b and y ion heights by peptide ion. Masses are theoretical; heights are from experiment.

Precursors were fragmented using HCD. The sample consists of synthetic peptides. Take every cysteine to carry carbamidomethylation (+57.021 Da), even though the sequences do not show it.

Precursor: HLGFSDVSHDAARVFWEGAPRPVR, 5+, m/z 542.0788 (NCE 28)
{175.119, 1} <y1>
{251.150, 7} <b2>
{308.172, 1} <b3>
{312.701, 1} <y5^2>
{371.240, 1} <y3>
{376.730, 4} <y7^2>
{455.240, 1} <b4>
{465.225, 1} <b13^3>
{490.733, 1} <b9^2>
{534.291, 1} <y9^2>
{537.967, 4} <y14^3>
{542.272, 100} <b5>
{548.246, 1} <b10^2>
{576.309, 8} <y15^3>
{607.825, 1} <y10^2>
{621.996, 8} <y16^3>
{651.006, 12} <y17^3>
{652.311, 1} <b17^3>
{657.299, 7} <b6>
{671.318, 1} <b18^3>
{684.029, 3} <y18^3>
{722.371, 3} <y19^3>
{735.410, 1} <y12^2>
{751.382, 7} <y20^3>
{756.367, 2} <b7>
{800.405, 1} <y21^3>
{819.412, 1} <y22^3>
{820.402, 1} <b15^2>
{843.400, 1} <b8>

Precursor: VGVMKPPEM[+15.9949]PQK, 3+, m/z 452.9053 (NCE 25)
{147.113, 3} <y1>
{157.097, 15} <b2>
{256.166, 4} <b3>
{372.224, 5} <y3>
{421.707, 26} <y7^2>
{485.755, 16} <y8^2>
{493.246, 1} <b9^2>
{519.260, 3} <y4>
{551.275, 15} <y9^2>
{600.809, 15} <y10^2>
{629.320, 100} <y11^2>
{745.355, 6} <y6>
{842.408, 70} <y7>
{970.503, 4} <y8>
{985.485, 1} <b9>
{1101.543, 1} <y9>

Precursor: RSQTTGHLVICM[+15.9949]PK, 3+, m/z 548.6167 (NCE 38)
{147.113, 11} <y1>
{244.140, 2} <b2>
{244.166, 29} <y2>
{372.199, 2} <b3>
{384.691, 79} <b7^2>
{391.201, 8} <y3>
{441.233, 42} <b8^2>
{473.247, 4} <b4>
{490.767, 32} <b9^2>
{507.267, 1} <y8^2>
{547.309, 9} <b10^2>
{551.232, 11} <y4>
{574.294, 10} <b5>
{586.302, 2} <y10^2>
{627.325, 1} <b11^2>
{631.316, 100} <b6>
{664.316, 14} <y5>
{763.384, 18} <y6>
{768.375, 34} <b7>
{876.468, 8} <y7>
{881.459, 4} <b8>
{980.527, 1} <b9>
{1093.611, 1} <b10>

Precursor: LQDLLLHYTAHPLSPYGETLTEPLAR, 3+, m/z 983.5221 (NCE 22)
{175.119, 4} <y1>
{242.150, 100} <b2>
{357.177, 8} <b3>
{456.293, 16} <y4>
{470.261, 6} <b4>
{583.345, 8} <b5>
{585.336, 4} <y5>
{653.351, 21} <b11^2>
{673.851, 15} <y12^2>
{686.383, 7} <y6>
{696.429, 6} <b6>
{717.367, 10} <y13^2>
{758.420, 36} <b13^2>
{799.467, 6} <y7>
{801.936, 59} <b14^2>
{822.436, 64} <y15^2>
{833.488, 7} <b7>
{890.965, 8} <y16^2>
{900.515, 8} <y8>
{931.994, 11} <b16^2>
{960.504, 22} <b17^2>
{977.007, 12} <y18^2>
{996.551, 8} <b8>
{1025.026, 8} <b18^2>
{1058.539, 14} <y19^2>
{1086.579, 9} <y10>
{1127.069, 24} <y20^2>
{1132.092, 7} <b20^2>
{1183.611, 23} <y21^2>
{1240.153, 8} <y22^2>
{1247.137, 10} <b22^2>
{1249.642, 3} <y11>
{1305.695, 24} <b11>
{1346.695, 41} <y12>
{1387.724, 4} <b25^2>
{1433.727, 16} <y13>
{1515.832, 3} <b13>
{1602.864, 5} <b14>
{1643.864, 6} <y15>

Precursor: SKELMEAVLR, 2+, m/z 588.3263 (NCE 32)
{175.119, 12} <y1>
{216.134, 44} <b2>
{288.203, 5} <y2>
{345.177, 28} <b3>
{359.699, 1} <y6^2>
{387.271, 4} <y3>
{458.261, 5} <b4>
{544.810, 14} <y9^2>
{587.351, 29} <y5>
{589.301, 4} <b5>
{718.392, 53} <y6>
{789.381, 1} <b7>
{831.476, 62} <y7>
{888.450, 1} <b8>
{960.518, 100} <y8>
{1001.534, 1} <b9>

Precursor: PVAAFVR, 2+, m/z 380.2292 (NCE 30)
{175.119, 11} <y1>
{197.128, 18} <b2>
{268.166, 5} <b3>
{274.187, 2} <y2>
{421.256, 4} <y3>
{492.293, 15} <y4>
{563.330, 100} <y5>
{662.398, 40} <y6>

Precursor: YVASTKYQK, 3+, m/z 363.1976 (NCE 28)
{147.113, 68} <y1>
{334.192, 100} <y5^2>
{377.708, 36} <y6^2>
{413.227, 54} <y7^2>
{438.235, 21} <y3>
{462.761, 20} <y8^2>
{650.351, 15} <b6>
{667.377, 14} <y5>
{754.409, 49} <y6>

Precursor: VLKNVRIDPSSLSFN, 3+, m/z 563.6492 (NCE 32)
{133.061, 100} <y1>
{213.160, 10} <b2>
{280.129, 27} <y2>
{341.255, 1} <b3>
{367.161, 2} <y3>
{455.298, 2} <b4>
{469.793, 7} <b8^2>
{480.245, 1} <y4>
{518.319, 1} <b9^2>
{554.366, 1} <b5>
{561.835, 7} <b10^2>
{605.351, 23} <b11^2>
{661.893, 11} <b12^2>
{705.409, 13} <b13^2>
{710.467, 1} <b6>
{778.943, 2} <b14^2>
{823.551, 1} <b7>
{938.578, 12} <b8>
{1122.663, 1} <b10>
{1209.695, 3} <b11>
{1322.779, 1} <b12>
{1409.811, 1} <b13>

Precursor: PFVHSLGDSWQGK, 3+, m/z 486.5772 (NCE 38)
{147.113, 43} <y1>
{204.134, 87} <y2>
{241.132, 100} <b4^2>
{245.128, 61} <b2>
{284.648, 40} <b5^2>
{332.193, 55} <y3>
{344.197, 31} <b3>
{369.700, 5} <b7^2>
{427.214, 15} <b8^2>
{470.730, 3} <b9^2>
{481.256, 42} <b4>
{518.272, 27} <y4>
{557.767, 21} <y10^2>
{568.288, 28} <b5>
{605.304, 44} <y5>
{607.302, 3} <y11^2>
{720.331, 14} <y6>
{777.353, 73} <y7>
{853.420, 9} <b8>
{890.437, 16} <y8>
{940.452, 11} <b9>
{977.469, 25} <y9>
{1114.528, 6} <y10>

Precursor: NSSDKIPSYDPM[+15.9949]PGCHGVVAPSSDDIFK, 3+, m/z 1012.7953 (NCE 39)
{147.113, 57} <y1>
{202.082, 100} <b2>
{289.114, 16} <b3>
{294.181, 94} <y2>
{404.141, 61} <b4>
{407.265, 20} <y3>
{522.292, 20} <y4>
{532.236, 30} <b5>
{637.319, 8} <y5>
{645.320, 95} <b6>
{724.351, 9} <y6>
{811.383, 10} <y7>
{843.401, 12} <y16^2>
{908.436, 75} <y8>
{965.445, 12} <y18^2>
{979.473, 39} <y9>
{1078.542, 16} <y10>
{1107.495, 12} <b10>
{1234.631, 14} <y12>
{1371.690, 10} <y13>